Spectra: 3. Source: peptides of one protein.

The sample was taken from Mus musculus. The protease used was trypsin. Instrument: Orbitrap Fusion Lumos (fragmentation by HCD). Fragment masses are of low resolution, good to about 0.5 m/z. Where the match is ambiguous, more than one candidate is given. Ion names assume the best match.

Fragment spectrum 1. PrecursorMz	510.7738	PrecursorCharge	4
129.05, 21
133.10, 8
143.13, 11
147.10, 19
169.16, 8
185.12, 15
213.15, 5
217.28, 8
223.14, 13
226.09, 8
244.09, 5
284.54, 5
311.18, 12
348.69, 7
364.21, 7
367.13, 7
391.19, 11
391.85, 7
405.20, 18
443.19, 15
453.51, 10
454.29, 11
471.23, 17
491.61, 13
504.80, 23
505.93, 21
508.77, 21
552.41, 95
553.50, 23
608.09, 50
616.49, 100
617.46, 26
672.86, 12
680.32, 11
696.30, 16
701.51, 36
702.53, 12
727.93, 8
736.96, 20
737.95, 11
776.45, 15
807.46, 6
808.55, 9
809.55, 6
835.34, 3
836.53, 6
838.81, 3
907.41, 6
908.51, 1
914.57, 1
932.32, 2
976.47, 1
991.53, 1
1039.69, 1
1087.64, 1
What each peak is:
y(10)++ 616.49
y(9)++ 552.41
y(12)++ 701.51
y(8)++ 508.77
y(13)++ 736.96
b(8)++ 405.20
b(4) 471.23
b(7) 696.30
y(14)-H2O++ 776.45
y(13)+++ 491.61
y(11)++ 672.86
b(4)-NH3 454.29
b(2)-H2O 226.09
y(13)-H2O++ 727.93
b(7)++ 348.69
b(5)++ 284.54
b(2) 244.09
Suggested sequence: DKNIPAGLQSMNQALQRR
Confidence: secure
Close rivals: none close

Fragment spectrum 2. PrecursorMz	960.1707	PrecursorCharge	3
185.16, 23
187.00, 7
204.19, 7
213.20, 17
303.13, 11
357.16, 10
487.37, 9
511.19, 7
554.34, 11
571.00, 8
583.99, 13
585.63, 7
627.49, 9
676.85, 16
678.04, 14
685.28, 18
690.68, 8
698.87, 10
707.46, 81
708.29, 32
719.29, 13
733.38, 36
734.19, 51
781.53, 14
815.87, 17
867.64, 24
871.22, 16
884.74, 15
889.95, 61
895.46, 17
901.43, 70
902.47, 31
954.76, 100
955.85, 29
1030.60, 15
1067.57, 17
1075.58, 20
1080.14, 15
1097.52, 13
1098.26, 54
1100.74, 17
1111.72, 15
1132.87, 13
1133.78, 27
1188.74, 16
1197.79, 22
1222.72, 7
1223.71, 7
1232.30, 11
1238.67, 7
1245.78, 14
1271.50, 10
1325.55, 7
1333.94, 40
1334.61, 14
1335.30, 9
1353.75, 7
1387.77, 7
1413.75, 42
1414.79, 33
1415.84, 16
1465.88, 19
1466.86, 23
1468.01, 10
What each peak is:
y(13)++ 707.46
y(25)+++ 889.95
y(13) 1413.75
y(25)++ 1333.94
b(14)++ 733.38
y(13) M+1 1414.79
a(2) 185.16
y(9) 1075.58
b(14) 1465.88
b(7) 685.28
b(2) 213.20
y(10) 1188.74
b(13)++ 676.85
y(11) 1245.78
b(22)++ 1132.87
y(20)++ 1097.52
b(24)++ 1232.30
y(2) 303.13
b(4) 357.16
y(4) 487.37
b(12) 1238.67
Suggested sequence: LVGSEQAPGRDKNIPAGLQSMNQALQR
Confidence: secure
Close rivals: none close

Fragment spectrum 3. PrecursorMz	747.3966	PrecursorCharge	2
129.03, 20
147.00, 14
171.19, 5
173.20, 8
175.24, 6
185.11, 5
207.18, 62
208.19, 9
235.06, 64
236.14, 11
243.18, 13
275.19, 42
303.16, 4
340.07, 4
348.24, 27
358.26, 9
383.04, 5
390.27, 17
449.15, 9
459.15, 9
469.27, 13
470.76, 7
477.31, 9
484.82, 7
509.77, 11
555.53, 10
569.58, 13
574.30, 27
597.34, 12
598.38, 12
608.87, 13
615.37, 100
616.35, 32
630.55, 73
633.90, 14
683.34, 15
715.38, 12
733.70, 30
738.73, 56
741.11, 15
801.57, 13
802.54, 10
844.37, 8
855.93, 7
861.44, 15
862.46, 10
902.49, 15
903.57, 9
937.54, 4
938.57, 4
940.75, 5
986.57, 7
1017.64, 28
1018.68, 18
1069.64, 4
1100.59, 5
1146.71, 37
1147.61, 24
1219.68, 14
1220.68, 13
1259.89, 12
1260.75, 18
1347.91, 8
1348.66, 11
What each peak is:
y(5) 615.37
y(11)++ 630.55
b(2) 235.06
a(2) 207.18
precursor-H2O++ 738.73
y(2) 275.19
y(10) 1146.71
y(5) M+1 616.35
y(9) 1017.64
b(3) 348.24
b(5)-H2O 574.30
y(10) M+1 1147.61
y(1)-H2O 129.03
y(9) M+1 1018.68
y(3) 390.27
b(8)-H2O 861.44
y(8) 902.49
b(11) 1219.68
y(1) 147.00
y(7) 801.57
b(11) M+1 1220.68
y(11) 1259.89
y(5)-H2O 597.34
b(8)-H2O M+1 862.46
b(4) 477.31
a(4) 449.15
b(4)-H2O 459.15
y(8) M+1 903.57
b(12) 1347.91
Suggested sequence: SFLEDTSVPKDKK
Confidence: secure
Close rivals: none close

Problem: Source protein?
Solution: Rab-like protein 6 (Rabl6, Q5U3K5).

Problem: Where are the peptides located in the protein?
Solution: LVGSEQAPGRDKNIPAGLQSMNQALQR (8-34), DKNIPAGLQSMNQALQRR (18-35), SFLEDTSVPKDKK (414-426).

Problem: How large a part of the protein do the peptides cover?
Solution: 41 of 725 residues (6%).